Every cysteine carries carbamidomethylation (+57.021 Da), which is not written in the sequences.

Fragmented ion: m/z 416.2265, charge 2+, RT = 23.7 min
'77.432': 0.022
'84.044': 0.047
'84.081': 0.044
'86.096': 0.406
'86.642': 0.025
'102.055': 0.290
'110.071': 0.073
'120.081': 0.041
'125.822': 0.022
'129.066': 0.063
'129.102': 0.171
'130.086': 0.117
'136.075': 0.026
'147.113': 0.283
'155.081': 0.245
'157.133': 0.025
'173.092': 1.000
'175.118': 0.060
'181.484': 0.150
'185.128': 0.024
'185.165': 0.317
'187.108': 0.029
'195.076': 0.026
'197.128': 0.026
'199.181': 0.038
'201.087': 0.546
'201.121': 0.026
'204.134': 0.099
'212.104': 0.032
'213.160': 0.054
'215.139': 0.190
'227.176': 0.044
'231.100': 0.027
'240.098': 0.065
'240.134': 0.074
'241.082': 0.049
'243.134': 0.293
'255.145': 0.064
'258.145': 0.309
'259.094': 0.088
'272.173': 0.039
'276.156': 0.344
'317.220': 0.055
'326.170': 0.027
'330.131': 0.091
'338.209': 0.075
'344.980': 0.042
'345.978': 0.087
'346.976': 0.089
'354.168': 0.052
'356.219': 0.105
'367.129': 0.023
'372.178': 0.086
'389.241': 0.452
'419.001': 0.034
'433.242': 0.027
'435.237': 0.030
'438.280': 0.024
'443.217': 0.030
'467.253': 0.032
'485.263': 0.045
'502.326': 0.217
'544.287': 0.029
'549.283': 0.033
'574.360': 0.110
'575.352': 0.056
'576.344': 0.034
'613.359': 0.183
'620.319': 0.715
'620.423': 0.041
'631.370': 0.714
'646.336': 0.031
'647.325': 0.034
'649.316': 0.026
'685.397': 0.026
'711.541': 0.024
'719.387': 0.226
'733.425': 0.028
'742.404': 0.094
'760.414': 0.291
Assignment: AEEILEK (0.99)
Precursor error: -0.1 ppm | Measured neutral mass: 830.438 Da | Residues whose order the peaks leave open: none
What each peak is: 84.044 E-H2O immonium | 84.081 K-NH3 immonium | 86.096 L/I immonium | 102.055 E immonium | 129.102 y1-H2O | 130.086 y1-NH3 | 147.113 y1 | 173.092 a2 | 199.181 IL-CO internal | 201.087 b2 | 215.139 EI-CO internal | 227.176 IL internal | 231.100 EE-CO internal | 241.082 EE-H2O internal | 243.134 EI internal | 258.145 y2-H2O | 259.094 EE internal | 276.156 y2 | 330.131 b3 | 338.209 EIL-H2O internal | 354.168 EEI-H2O internal | 356.219 EIL internal | 372.178 EEI internal | 389.241 y3 | 443.217 b4 | 485.263 EEIL internal | 502.326 y4 | 613.359 y5-H2O | 631.370 y5 | 742.404 y6-H2O | 760.414 y6

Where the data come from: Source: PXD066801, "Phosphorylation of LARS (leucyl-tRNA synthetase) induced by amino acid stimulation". Sample origin: Homo sapiens. Experimental condition: strain: HEK293T; material: cells; genotype: overexpression of FLAG-tagged LARS; extract: anti-FLAG affinity purification, in-gel digest of LARS band. The protease used was trypsin. Instrument of acquisition: Orbitrap Eclipse.